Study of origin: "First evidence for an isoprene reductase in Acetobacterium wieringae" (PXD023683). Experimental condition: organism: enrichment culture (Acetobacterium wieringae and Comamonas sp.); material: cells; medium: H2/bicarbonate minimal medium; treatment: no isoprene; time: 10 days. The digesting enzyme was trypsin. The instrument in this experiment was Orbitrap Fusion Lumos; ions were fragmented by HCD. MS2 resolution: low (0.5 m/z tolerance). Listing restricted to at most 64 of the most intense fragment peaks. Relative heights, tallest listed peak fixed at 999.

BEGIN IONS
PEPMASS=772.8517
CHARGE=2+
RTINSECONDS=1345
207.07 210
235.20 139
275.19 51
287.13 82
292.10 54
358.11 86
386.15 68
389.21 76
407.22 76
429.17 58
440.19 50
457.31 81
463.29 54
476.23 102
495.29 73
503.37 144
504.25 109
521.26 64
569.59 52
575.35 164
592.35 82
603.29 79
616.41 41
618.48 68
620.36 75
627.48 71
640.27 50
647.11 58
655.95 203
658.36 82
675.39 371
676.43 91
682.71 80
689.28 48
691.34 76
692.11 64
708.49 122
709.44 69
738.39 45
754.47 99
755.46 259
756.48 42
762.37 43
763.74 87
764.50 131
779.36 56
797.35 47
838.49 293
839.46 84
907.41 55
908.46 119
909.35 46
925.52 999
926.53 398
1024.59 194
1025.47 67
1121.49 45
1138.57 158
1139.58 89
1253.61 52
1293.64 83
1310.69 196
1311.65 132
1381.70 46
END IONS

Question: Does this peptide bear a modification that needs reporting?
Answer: No, nothing to report.

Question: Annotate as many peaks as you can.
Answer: y4+ 503.37; y5+ +D 618.48; y6+ +G 675.39; y7+ +Y 838.49; y8+ +S 925.52; y8++ 463.29; y9+ +V 1024.59; y10+ +N 1138.57; y11++ +D 627.48; y12+ +G 1310.69; y12++ 655.95; b2+ +YA 235.20; b3+ +G 292.10; b4+ +D 407.22; b5+ +N 521.26; b6+ +V 620.36; y6-NH3+ 658.36; y8-H2O+ 907.41; y8-NH3+ 908.46; y12-NH3+ 1293.64; b4-H2O+ 389.21; b6-NH3+ 603.29; b7-H2O+ 689.28; a2+ 207.07; a6+ 592.35; precursor-H2O++ 763.74; y6+ M+1 676.43; y7+ M+1 839.46; y8-NH3+ M+1 909.35; y8+ M+1 926.53; y10+ M+1 1139.58; y12+ M+1 1311.65

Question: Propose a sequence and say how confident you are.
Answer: YAGDNVSYGDNNKK
Estimated confidence: very high, 99%